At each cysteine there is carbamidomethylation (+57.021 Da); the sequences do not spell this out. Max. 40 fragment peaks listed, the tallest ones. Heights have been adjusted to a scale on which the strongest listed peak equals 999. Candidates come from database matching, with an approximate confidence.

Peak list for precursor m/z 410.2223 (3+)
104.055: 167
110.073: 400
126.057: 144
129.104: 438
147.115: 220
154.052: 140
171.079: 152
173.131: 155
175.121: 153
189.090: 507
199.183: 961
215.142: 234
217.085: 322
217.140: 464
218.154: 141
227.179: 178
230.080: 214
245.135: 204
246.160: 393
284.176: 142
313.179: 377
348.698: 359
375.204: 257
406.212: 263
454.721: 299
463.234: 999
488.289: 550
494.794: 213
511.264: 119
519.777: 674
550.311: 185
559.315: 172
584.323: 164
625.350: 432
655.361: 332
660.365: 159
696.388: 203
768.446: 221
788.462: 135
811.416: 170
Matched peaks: 147.115: y(1) | 284.176: y(2) | 584.323: y(5) | 655.361: y(6) | 768.446: y(7) | 217.085: b(2) | 129.104: y(1)-H2O | 189.090: a(2) | 104.055: immonium M | 110.073: immonium H
Proposed peptide: SEMIIAATQHK (confidence 99%)
PTMs: none | Formula: C52H89N15O17S | Precursor error: +13.7 ppm | Backbone bonds with an ion: 6 of 10 | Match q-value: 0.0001 | Species: Carnobacterium divergens

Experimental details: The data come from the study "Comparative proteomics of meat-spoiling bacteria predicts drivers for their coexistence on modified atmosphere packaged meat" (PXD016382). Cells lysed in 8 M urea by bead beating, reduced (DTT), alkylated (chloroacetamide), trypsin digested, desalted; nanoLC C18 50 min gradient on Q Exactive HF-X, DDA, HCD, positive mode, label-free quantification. Sample conditions: material: bacterial cells; medium: meat simulation medium; time: exponential growth phase. Proteins were proteolysed with trypsin. Tandem mass spectra were obtained on Q Exactive HF-X by means of HCD fragmentation.